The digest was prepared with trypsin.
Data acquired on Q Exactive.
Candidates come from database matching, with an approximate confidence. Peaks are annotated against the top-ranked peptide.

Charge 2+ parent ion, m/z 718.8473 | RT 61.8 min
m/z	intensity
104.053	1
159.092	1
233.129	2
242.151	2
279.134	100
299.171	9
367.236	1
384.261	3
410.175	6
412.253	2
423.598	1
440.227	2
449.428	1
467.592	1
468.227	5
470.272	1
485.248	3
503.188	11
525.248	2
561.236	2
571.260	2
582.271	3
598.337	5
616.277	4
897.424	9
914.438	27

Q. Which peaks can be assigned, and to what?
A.
279.134 → y2
410.175 → y3
242.151 → b2
299.171 → b3
412.253 → b4
598.337 → b5
914.438 → b9
384.261 → a4
485.248 → internal-QGLW
104.053 → immonium M
159.092 → immonium W

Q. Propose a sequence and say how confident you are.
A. {"IQGLWGGSDIMPY": "firm"}

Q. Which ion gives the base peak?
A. m/z 279.134 is labelled y2, which refers to the last 2 residues (PY), charge 1+.

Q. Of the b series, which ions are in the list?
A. b2, b3, b4, b5 and b9.

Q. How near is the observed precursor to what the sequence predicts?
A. Calc. m/z 718.8476, error -0.4 ppm.